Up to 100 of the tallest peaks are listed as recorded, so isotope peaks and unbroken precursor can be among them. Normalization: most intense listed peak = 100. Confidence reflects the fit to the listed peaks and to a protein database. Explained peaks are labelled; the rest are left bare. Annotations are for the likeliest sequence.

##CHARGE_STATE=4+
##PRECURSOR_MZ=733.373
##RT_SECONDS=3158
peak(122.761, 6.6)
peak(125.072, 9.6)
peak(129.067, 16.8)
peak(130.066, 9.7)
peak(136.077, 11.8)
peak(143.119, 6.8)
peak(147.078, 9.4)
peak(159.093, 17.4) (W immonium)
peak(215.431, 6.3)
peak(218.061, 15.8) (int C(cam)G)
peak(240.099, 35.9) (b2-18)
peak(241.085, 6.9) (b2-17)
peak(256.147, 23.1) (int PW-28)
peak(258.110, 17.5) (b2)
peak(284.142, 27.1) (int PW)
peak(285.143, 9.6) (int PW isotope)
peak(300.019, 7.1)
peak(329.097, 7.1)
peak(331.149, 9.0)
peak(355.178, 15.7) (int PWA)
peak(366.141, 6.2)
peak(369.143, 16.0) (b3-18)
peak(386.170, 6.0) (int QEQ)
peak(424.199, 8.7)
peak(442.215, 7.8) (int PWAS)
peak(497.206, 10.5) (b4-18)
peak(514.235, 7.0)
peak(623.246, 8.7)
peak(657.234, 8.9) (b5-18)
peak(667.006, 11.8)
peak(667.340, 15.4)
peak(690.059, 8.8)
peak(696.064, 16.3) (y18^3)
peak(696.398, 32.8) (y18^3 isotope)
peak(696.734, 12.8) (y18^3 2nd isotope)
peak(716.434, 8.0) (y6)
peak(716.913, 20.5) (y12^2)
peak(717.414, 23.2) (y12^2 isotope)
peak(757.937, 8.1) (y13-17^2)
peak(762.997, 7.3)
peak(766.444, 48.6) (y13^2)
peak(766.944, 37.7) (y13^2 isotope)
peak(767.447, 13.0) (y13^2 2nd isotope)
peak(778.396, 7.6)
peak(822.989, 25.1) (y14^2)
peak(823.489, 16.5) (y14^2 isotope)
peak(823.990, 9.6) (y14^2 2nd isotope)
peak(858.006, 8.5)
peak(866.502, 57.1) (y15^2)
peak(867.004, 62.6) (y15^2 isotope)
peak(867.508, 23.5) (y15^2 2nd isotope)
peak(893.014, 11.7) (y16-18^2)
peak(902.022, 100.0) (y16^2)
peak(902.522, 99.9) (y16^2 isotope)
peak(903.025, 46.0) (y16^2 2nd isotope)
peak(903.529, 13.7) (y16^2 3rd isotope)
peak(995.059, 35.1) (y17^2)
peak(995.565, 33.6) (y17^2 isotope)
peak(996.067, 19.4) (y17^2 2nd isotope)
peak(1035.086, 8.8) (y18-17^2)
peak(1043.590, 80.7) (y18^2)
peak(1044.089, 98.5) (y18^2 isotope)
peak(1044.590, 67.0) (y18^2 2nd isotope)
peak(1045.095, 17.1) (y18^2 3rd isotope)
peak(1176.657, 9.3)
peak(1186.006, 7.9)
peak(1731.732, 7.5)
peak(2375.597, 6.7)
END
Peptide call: EQEQC(cam)GIPWASLVTRPPQHTLVVER
Probability: 90%
Other contenders: -
Modified residues: carbamidomethylation on C5
Elemental formula: C128H204N38O39S
Theoretical neutral mass: 2929.4869 Da
Bonds covered: 9 of 24
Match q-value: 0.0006
Protein's organism: Trichoplusia ni
Precursor neutral mass: 2929.463 Da
Residues the ladder does not order: E1-Q2, E3-I7, T14-H19, T20-R25

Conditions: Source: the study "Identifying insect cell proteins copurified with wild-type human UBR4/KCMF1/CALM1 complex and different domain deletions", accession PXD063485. Source species: Trichoplusia ni. Complexes overexpressed in High Five cells, purified by HisTrap and size-exclusion chromatography; in-solution urea denaturation, DTT/IAA, digestion with trypsin, LysC or AspN (semi-specific N-terminal search); Orbitrap Exploris 480. The sample: strain: High Five cells; material: purified recombinant human UBR4/KCMF1/CALM1 complex with copurified insect proteins; extract: HisTrap affinity and size-exclusion purification. Proteins were proteolysed with trypsin. Measured on Orbitrap Exploris 480 (HCD).